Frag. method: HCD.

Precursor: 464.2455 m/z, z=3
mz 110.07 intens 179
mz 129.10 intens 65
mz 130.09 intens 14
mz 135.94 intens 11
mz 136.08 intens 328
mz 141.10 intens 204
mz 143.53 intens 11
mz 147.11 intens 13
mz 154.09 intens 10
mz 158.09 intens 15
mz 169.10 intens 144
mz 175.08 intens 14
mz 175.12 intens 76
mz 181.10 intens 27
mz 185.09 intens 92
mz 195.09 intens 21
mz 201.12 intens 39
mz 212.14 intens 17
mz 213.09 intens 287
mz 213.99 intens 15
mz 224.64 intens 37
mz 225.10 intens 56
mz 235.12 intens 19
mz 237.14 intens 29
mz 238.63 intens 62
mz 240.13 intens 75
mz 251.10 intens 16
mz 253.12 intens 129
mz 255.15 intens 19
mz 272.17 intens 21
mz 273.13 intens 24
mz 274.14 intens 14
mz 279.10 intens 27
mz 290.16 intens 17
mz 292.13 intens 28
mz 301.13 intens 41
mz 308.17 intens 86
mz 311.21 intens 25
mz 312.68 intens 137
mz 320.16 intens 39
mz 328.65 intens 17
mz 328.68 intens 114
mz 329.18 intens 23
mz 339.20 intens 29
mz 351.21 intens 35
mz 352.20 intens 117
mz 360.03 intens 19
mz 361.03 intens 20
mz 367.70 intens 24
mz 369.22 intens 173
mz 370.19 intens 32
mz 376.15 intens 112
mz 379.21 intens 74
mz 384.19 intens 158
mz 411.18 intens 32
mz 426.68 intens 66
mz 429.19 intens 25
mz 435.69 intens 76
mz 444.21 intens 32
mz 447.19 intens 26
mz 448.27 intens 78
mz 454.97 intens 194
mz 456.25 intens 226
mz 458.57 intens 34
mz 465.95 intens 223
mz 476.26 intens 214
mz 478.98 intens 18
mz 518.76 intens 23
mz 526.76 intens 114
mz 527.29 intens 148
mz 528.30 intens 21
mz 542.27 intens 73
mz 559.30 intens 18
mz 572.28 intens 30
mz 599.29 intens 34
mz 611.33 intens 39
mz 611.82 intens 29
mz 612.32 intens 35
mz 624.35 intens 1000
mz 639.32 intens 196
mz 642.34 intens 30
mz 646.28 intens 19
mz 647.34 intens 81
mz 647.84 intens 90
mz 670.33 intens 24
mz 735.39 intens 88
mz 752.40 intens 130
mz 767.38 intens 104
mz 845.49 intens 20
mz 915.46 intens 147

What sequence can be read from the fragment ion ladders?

Precursor (3+) at m/z 464.2455: neutral mass 1389.715 Da.

y series, read from the C-terminus, starting from water plus a proton (19.018):
y1 175.12: +156.10 = R
y2 272.17: +97.05 = P
y3 369.22: +97.05 = P
y4 456.25: +87.03 = S
y5 527.29: +71.04 = A
y6 624.35: +97.06 = P
y7 752.40: +128.05 = Q
y8 915.46: +163.06 = Y
MH+ minus the last y ion: 475.26 = a gap (residues unknown)

b series, reading in from the N-terminus, initial value a proton (1.007):
b2 169.10: +168.09 = a gap that could be A + P
b3 240.13: +71.03 = A
b4 339.20: +99.07 = V
b5 476.26: +137.06 = H
b6 639.32: +163.06 = Y
b7 767.38: +128.06 = Q

Together the steps give {168.09}AVHYQPASPPR, with each open stretch written as its mass.

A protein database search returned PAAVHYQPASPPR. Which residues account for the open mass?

The gap of 168.09 is PA, calculated 168.090.
Calculated mass 1389.715 Da; observed 1389.715 Da.

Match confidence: firm, 99%
Explained peaks: 110.07 imm(H); 136.08 imm(Y); 141.10 a2; 158.09 y1-NH3; 169.10 b2; 175.12 y1; 185.09 int(SP); 212.14 a3; 237.14 int(VH); 238.63 b5(2+); 240.13 b3; 255.15 y2-NH3; 272.17 y2; 273.13 int(HY-CO); 292.13 int(YQ); 301.13 int(HY); 308.17 int(AVH); 311.21 a4; 312.68 y6(2+); 320.16 b6(2+); 339.20 b4; 351.21 y3-H2O; 352.20 y3-NH3; 367.70 y7-H2O(2+); 369.22 y3; 379.21 int(AAVH); 384.19 b7(2+); 429.19 int(HYQ); 448.27 a5; 456.25 y4; 458.57 precursor-NH3(3+); 476.26 b5; 526.76 y9(2+); 527.29 y5; 611.33 a6; 611.82 y11(2+); 612.32 y11(2+)+i; 624.35 y6; 639.32 b6; 647.34 y12(2+); 647.84 y12(2+)+i; 752.40 y7; 767.38 b7; 915.46 y8